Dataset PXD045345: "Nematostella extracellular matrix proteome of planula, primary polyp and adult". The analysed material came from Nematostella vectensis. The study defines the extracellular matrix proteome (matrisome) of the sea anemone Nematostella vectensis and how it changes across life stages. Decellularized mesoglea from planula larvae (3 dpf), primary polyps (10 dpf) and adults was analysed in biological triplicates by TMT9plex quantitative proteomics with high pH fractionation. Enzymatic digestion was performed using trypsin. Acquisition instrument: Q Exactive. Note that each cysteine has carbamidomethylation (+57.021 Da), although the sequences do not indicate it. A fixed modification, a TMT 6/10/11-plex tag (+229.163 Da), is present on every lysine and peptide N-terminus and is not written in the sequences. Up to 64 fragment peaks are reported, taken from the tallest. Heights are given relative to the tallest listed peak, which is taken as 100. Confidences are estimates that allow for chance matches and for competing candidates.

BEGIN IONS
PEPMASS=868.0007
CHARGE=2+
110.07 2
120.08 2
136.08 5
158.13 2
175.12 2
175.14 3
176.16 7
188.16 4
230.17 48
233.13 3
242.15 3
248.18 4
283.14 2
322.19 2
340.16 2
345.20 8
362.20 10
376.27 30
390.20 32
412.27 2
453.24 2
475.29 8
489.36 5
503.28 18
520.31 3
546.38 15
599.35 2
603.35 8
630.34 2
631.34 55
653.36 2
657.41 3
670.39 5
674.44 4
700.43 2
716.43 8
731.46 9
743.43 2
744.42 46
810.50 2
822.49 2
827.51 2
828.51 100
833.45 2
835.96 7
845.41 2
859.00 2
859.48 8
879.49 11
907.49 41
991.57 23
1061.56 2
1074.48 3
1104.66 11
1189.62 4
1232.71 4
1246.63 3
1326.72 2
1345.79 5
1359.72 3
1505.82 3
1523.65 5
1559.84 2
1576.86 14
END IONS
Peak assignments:
376.27: y1 +K
489.36: y2 +L
546.38: y3 +G
674.44: y4 +Q
731.46: y5 +G
828.51: y6 +P
991.57: y7 +Y
1104.66: y8 +L
1232.71: y9 +Q
1345.79: y10 +L
390.20: b1 +C
503.28: b2 +L
631.34: b3 +Q
744.42: b4 +L
907.49: b5 +Y
1061.56: b7 +PG
1189.62: b8 +Q
1246.63: b9 +G
1359.72: b10 +L
657.41: y4-NH3
362.20: a1
475.29: a2
603.35: a3
716.43: a4
879.49: a5
859.00: p-H2O^2
859.48: p-NH3^2
242.15: LQ internal
283.14: PGQ internal
340.16: PGQG internal
453.24: PGQGL internal
136.08: Imm-Y
230.17: intact tag
Putative IDs:
  CLQLYPGQGLK | 99%
Molecular formula: C73[13C]8H133N17[15N]2O20S
Precursor error: -2.1 ppm
From protein: WAP domain-containing protein (NEMVEDRAFT_v1g211891, A7SGE6)
Residues: 52-62
Order not fixed by the main ion series: none